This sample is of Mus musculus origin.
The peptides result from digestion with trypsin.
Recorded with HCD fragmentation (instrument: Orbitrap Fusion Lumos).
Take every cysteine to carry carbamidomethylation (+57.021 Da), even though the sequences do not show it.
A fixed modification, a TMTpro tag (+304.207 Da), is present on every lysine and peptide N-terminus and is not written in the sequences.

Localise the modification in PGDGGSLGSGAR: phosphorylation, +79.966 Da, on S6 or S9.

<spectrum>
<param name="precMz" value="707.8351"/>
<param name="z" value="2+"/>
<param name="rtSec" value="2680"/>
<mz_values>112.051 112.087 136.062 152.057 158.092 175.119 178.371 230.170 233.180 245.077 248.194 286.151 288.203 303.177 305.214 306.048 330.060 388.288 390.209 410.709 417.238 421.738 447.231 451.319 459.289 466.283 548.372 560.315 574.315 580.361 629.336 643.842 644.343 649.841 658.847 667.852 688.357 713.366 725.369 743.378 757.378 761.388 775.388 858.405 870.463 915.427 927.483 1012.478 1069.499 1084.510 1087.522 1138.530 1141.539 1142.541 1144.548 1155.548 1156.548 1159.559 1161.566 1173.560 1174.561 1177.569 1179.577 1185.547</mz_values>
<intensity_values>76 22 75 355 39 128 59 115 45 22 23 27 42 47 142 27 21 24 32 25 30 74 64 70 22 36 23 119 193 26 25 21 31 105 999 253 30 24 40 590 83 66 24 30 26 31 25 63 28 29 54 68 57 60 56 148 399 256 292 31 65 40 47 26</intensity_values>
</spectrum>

site: S6 | peptide: PGDGGS(ph)LGSGAR. For y4 at 390.209, y5 at 447.231 and y6 at 560.315, S6 gives a match and placement on S9 gives none.

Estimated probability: 99%
Identified fragments: Imm-R-NH3 = 112.087 | y1-NH3 = 158.092 | y1 = 175.119 | y3-NH3 = 286.151 | y3 = 303.177 | whole tag = 305.214 | y4 = 390.209 | y5 = 447.231 | b2 = 459.289 | y6 = 560.315 | b3 = 574.315 | y7-H3PO4 = 629.336 | p-H3PO4^2+ = 658.847 | b5 = 688.357 | y9-H3PO4 = 743.378 | b6-H3PO4 = 757.378 | y10-H3PO4 = 858.405 | b7-H3PO4 = 870.463 | y11-H3PO4 = 915.427 | b8-H3PO4 = 927.483